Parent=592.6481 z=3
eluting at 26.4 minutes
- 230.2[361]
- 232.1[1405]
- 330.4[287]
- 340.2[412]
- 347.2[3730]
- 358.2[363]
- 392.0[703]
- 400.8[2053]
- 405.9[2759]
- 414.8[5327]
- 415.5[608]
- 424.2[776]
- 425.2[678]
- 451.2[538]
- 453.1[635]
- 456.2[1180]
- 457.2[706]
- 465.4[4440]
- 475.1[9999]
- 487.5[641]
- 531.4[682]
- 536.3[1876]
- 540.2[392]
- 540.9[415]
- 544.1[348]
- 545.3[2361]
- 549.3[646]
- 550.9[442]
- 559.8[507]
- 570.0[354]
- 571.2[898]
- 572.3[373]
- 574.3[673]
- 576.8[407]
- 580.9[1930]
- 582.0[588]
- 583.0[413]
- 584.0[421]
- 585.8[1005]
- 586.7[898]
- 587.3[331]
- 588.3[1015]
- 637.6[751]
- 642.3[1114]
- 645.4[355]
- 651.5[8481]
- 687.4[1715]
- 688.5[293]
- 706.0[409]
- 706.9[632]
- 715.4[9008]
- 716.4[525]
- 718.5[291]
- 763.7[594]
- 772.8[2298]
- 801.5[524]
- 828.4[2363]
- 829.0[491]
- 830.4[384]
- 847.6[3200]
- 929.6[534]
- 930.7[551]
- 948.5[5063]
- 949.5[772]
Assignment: K[+229.1629]EGGGGITC[+57.0215]VLQDGR
Estimated probability: 95%
PTMs: a TMT 6/10/11-plex tag on K1 and carbamidomethylation on C9
Calculated monoisotopic mass: 1774.9199 Da
Explained intensity: 78%
Backbone bonds with an ion: 11 of 14
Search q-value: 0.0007
Protein's organism: Mus musculus
Observed mass: 1774.922 Da
Residues the ladder does not order: K1-E2
Peak identities: {"232.1": "y2", "347.2": "y3", "588.3": "y5", "687.4": "y6", "847.6": "y7", "424.2": "y7²⁺", "948.5": "y8", "531.4": "y9²⁺", "559.8": "y10²⁺", "645.4": "y13²⁺", "358.2": "b6²⁺", "828.4": "b7", "414.8": "b7²⁺", "929.6": "b8", "465.4": "b8²⁺", "545.3": "b9²⁺", "651.5": "b11²⁺", "772.8": "b13²⁺", "801.5": "b14²⁺", "571.2": "y5-NH3", "405.9": "b7-H2O²⁺", "456.2": "b8-H2O²⁺", "536.3": "b9-H2O²⁺", "585.8": "b10-H2O²⁺", "642.3": "b11-H2O²⁺", "475.1": "y4 or y8²⁺", "715.4": "b6 or b12²⁺", "572.3": "y5-NH3 13C", "688.5": "y6 13C", "949.5": "y8 13C"}

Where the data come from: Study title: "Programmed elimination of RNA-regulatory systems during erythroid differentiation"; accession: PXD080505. Species listed for the study: Homo sapiens and Mus musculus. Protease: trypsin. Fragmentation: CID. Fragment tolerance: 0.5 m/z.